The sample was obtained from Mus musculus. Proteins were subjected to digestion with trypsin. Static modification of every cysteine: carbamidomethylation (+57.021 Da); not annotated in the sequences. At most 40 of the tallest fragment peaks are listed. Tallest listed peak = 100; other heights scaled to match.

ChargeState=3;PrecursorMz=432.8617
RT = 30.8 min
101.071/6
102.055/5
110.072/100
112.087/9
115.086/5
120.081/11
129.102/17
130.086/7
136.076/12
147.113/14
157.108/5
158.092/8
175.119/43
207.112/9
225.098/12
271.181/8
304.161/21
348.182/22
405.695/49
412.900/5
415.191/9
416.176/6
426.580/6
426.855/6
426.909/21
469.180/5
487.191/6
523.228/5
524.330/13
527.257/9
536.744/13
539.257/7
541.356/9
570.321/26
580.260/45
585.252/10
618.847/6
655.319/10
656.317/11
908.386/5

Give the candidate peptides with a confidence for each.
HSFDDRYNSR 99%

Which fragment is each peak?
175.12 is y1 | 539.26 is y4 | 348.18 is y5++ | 405.70 is y6++ | 536.74 is y8++ | 580.26 is y9++ | 225.10 is b2 | 487.19 is b4 | 157.11 is y1-H2O | 158.09 is y1-NH3 | 908.39 is y7-NH3 | 469.18 is b4-H2O | 426.86 is prec-H2O+++ | 110.07 is immonium H | 112.09 is immonium R-NH3 | 120.08 is immonium F | 136.08 is immonium Y

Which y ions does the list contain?
y1, y4, y5, y6, y8 and y9.

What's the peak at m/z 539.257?
m/z 539.257 is due to y4, that is, the last 4 residues (YNSR), charge 1+.